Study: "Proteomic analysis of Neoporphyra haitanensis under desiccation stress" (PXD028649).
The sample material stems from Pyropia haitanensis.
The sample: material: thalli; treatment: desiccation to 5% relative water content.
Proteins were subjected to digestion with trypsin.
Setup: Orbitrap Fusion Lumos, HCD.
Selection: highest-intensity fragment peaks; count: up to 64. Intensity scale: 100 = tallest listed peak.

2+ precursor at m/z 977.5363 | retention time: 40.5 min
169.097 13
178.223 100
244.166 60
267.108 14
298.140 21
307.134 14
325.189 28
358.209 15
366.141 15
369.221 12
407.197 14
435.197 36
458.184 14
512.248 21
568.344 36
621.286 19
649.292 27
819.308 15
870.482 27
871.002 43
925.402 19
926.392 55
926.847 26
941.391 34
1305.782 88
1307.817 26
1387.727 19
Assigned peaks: 244.166: y2 | 358.209: y3 | 568.344: y5 | 1305.782: y12 | 870.482: y16++ | 649.292: b6 | 298.140: internal PAE | 325.189: internal PLN | 435.197: internal PAEH
Top hit: VDPAEHPILLTEAPLNPK
ID confidence: 90%
Mods: none; Chemical formula: C89H144N22O27; Monoisotopic mass: 1953.0571 Da; Mass error: +0.5 ppm; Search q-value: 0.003; Residues whose order the peaks leave open: V1-D2, P3-H6, P7-A13, P14-L15, P17-K18